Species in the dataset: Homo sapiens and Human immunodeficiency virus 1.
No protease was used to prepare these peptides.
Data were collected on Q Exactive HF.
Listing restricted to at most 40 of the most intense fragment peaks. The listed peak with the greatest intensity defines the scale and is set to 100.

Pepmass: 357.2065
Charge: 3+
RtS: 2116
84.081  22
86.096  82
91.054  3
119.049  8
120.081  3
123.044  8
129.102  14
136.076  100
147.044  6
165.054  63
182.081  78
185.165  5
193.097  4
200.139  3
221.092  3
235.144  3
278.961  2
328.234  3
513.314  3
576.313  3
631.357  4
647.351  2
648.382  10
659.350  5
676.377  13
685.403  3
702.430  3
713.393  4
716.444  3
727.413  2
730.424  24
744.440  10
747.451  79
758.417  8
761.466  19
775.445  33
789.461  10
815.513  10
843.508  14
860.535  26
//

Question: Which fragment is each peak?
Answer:
182.08: y1 +Y
200.14: b2 +KA
328.23: b3 +K
513.31: b5 +QG
676.38: b6 +Y
775.45: b7 +V
659.35: b6-NH3
758.42: b7-NH3
648.38: a6
747.45: a7
193.10: int GY-CO
221.09: int GY
84.08: immonium K-NH3
86.10: immonium L/I
136.08: immonium Y

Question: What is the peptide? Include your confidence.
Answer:
1) KAKQGYVIY | confident, 99%

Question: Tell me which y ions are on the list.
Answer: y1.

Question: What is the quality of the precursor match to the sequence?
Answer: The calculated m/z is 357.2062, so the error is +0.8 ppm.

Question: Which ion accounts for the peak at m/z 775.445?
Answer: m/z 775.445: b7, the first 7 residues (KAKQGYV), charge 1+.